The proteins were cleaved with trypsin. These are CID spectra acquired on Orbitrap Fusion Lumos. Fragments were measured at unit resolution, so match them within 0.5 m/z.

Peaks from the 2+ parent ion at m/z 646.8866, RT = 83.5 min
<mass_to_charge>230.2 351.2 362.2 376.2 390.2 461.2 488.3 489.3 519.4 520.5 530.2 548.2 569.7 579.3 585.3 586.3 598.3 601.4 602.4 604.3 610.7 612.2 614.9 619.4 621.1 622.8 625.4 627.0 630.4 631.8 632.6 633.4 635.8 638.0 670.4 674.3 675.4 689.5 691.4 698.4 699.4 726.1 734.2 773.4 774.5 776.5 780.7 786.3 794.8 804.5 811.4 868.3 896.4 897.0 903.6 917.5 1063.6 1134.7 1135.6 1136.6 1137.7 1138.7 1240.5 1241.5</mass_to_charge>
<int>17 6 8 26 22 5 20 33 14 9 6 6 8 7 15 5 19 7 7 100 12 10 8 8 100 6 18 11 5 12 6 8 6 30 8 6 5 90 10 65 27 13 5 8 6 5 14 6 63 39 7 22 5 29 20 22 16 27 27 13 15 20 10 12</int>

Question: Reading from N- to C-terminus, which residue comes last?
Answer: K, that is, lysine.

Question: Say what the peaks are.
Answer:
* 604.3 = b3
* 689.5 = y4
* 804.5 = y5
* 489.3 = y2 or b2
* 638.0 = parent-H2O^2
* 376.2 = y1
* 390.2 = b1
* 917.5 = b6
* 903.6 = y6
* 691.4 = b4
* 362.2 = a1
* 674.3 = b4-NH3
* 786.3 = b5-H2O
* 776.5 = a5
* 461.2 = a2

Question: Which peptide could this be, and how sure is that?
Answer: [TMT6plex]-C[Carbamidomethyl]VDSLLK[TMT6plex] (prob. 99%)

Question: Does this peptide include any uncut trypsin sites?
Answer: None.

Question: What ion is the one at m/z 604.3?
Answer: The identity of the m/z 604.3 peak is b3: the first 3 residues (CVD), charge 1+.

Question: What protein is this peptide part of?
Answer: E3 ubiquitin-protein ligase RNF213 (RNF213, Q63HN8), residues 1156 to 1162.

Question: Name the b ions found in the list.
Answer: b1, b3, b4 and b6.